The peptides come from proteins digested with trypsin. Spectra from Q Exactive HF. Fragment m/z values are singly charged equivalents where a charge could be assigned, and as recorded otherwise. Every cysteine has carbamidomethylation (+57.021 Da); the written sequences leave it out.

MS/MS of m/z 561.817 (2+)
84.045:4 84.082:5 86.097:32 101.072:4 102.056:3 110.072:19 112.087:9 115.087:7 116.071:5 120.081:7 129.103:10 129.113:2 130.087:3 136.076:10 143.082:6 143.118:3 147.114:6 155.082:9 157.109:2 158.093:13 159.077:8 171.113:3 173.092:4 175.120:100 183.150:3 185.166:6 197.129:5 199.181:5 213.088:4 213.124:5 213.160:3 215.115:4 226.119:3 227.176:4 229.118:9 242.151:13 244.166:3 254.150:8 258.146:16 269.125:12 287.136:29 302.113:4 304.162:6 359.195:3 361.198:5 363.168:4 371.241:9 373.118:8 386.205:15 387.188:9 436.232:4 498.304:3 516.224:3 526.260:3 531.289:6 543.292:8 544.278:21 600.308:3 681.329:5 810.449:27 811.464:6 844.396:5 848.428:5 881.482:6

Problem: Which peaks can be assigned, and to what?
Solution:
| m/z | ion |
|---|---|
| 175.120 | y1+ +R |
| 371.241 | y3+ +PV |
| 600.308 | y5+ +ND |
| 810.449 | y7+ +PL |
| 881.482 | y8+ +A |
| 143.082 | b2+ +AA |
| 242.151 | b3+ +V |
| 157.109 | y1-H2O+ |
| 158.093 | y1-NH3+ |
| 115.087 | a2+ |
| 86.097 | L/I immonium |
| 112.087 | R-NH3 immonium |
| 129.113 | R immonium |

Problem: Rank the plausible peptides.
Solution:
1. AAVAPLNDPVR	firm

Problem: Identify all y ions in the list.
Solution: y1, y3, y5, y7 and y8.

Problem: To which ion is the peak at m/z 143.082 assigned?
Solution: The peak at m/z 143.082 comes from b2+, that is, the first 2 residues (AA), charge 1+.

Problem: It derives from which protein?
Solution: Putative 4-hydroxy-4-methyl-2-oxoglutarate aldolase (proA1, A0ABY3YV74), residues 129 to 139.